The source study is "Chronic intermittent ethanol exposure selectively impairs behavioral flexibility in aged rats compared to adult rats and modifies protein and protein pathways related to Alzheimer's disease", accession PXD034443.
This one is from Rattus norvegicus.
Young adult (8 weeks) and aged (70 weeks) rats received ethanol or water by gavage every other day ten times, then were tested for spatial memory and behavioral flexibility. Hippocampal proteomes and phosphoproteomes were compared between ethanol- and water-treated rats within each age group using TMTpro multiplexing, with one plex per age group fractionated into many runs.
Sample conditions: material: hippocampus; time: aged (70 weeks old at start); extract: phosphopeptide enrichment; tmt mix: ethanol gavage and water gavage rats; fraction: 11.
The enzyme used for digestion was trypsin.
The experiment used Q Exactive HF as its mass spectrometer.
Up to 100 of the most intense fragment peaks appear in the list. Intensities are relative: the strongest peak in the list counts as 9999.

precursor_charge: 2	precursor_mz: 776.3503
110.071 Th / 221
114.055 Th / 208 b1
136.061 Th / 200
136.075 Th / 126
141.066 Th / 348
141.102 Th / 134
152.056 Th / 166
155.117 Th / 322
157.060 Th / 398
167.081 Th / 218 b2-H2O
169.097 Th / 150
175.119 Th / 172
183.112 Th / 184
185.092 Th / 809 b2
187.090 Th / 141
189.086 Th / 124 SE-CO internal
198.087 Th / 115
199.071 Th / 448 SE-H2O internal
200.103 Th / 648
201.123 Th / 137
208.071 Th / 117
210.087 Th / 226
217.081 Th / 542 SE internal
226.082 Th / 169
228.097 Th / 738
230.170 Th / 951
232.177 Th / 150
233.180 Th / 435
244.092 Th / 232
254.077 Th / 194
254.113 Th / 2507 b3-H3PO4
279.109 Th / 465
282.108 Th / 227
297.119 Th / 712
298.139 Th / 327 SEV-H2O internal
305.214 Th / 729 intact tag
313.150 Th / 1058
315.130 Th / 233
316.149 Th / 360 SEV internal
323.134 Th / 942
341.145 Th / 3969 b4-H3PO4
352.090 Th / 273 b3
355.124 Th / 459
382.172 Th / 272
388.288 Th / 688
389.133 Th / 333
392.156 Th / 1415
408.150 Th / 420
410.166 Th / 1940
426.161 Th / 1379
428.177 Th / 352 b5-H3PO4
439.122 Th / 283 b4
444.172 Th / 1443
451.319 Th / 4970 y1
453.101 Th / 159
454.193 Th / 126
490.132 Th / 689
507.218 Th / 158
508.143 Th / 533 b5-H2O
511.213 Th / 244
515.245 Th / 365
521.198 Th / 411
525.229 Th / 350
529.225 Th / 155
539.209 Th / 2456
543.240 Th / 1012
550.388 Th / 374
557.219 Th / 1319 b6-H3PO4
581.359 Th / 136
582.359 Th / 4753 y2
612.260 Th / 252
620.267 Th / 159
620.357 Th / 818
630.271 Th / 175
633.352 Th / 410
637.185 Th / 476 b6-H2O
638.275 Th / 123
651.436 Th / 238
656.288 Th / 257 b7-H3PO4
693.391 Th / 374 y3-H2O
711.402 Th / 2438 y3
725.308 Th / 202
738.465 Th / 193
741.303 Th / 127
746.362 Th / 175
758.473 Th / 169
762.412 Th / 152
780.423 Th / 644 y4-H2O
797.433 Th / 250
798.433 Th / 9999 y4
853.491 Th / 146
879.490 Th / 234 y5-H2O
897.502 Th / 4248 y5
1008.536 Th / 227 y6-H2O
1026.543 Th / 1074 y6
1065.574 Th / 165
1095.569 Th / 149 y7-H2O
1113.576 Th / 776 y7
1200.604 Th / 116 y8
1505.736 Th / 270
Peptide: (ac)-AAS(ph)SSEVSEMK(tmtpro)
Probability correct: 99%
Alternatives: none
Mods: acetylation on the N-terminus, phosphorylation on S3 and a TMTpro tag on K11; Mass error: +0.0 ppm; Share of listed intensity explained: 60%; Cleavages seen: 10 of 10; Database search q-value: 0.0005; Protein match: Proline-rich transmembrane protein 2 (Prrt2, D3ZFB6); Protein's organism: Rattus norvegicus; Neutral mass: 1550.686 Da; Residues whose order the peaks leave open: none